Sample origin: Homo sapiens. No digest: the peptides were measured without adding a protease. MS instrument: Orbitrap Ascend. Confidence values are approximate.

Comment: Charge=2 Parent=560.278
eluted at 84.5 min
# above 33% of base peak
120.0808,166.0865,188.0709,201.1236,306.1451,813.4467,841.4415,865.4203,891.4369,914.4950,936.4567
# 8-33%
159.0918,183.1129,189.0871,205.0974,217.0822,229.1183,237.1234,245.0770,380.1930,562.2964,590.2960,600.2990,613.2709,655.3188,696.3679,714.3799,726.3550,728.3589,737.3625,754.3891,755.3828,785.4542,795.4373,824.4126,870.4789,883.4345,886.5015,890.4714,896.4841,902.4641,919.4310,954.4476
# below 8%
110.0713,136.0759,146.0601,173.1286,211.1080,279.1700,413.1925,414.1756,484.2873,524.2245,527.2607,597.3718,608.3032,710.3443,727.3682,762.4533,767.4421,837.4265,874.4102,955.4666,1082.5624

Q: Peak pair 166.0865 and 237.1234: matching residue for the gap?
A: The gap comes to 71.0369. The residue that fits is alanine (A), residue mass 71.0371.

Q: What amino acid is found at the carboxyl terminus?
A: Residue: phenylalanine (F).

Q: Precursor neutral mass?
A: The calculation (m/z − 1.00728) × 2 returns 1118.541 Da.

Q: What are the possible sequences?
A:
#1 EVLEHFQAF (confidence 99%)

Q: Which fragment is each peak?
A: Imm-H (110.07), Imm-F (120.08), y1+ (166.09), a2+ (201.12), b2-H2O+ (211.11), b2+ (229.12), y2+ (237.12), int(LEH) (380.19), int(HFQ) (413.19), int(EHF) (414.18), int(LEHF) (527.26), b5-H2O+ (590.30), b5+ (608.30), b6-H2O+ (737.36), b7-H2O+ (865.42), y7-NH3+ (874.41), b7+ (883.43), y7+ (891.44), b8-H2O+ (936.46)

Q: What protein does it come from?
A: Phosphatidylinositol 3,4,5-trisphosphate-dependent Rac exchanger 1 protein (PREX1, Q8TCU6), residues 766 to 774.

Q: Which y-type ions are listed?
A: y1, y2 and y7.